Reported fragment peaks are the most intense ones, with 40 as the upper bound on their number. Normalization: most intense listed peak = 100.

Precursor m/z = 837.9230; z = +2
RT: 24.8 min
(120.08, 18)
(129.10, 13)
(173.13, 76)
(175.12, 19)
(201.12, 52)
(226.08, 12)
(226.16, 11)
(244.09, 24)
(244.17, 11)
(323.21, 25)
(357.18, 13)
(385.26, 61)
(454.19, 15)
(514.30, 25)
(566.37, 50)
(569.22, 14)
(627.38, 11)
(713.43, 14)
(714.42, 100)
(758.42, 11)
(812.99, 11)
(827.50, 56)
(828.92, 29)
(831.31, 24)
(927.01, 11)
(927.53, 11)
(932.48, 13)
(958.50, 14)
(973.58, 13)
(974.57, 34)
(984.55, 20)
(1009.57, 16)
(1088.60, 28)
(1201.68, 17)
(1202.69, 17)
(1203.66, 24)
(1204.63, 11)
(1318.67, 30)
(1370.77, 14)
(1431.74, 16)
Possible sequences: {"QDLDDNFISLEPLR": 0.99}
Share of listed intensity explained: 69%
From protein: Antiviral innate immune response effector IFIT1 (Ifit1, Q64282)
Species: Mus musculus
Precursor neutral mass: 1673.831 Da
Order taken from the database: Q1-D2, P12-L13
Fragment assignments: 120.08: imm F, 173.13: int(IS-CO), 175.12: y1, 201.12: int(IS), 226.08: b2-H2O, 244.09: b2, 357.18: b3, 385.26: y3, 454.19: b4-H2O, 514.30: y4, 569.22: b5-H2O, 627.38: y5, 714.42: y6, 827.50: y7, 828.92: precursor-H2O++, 831.31: b7-NH3, 974.57: y8, 1088.60: y9, 1203.66: y10, 1318.67: y11, 1431.74: y12

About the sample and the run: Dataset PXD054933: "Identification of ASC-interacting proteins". Sample: Mus musculus. The sample: material: bone marrow-derived macrophages; genotype: Asc knockout; treatment: LPS plus ATP; dose: LPS 500 ng/mL, ATP 5 mM; extract: anti-ASC immunoprecipitation. The protease used was trypsin. Spectra from Q Exactive HF, fragmentation method HCD.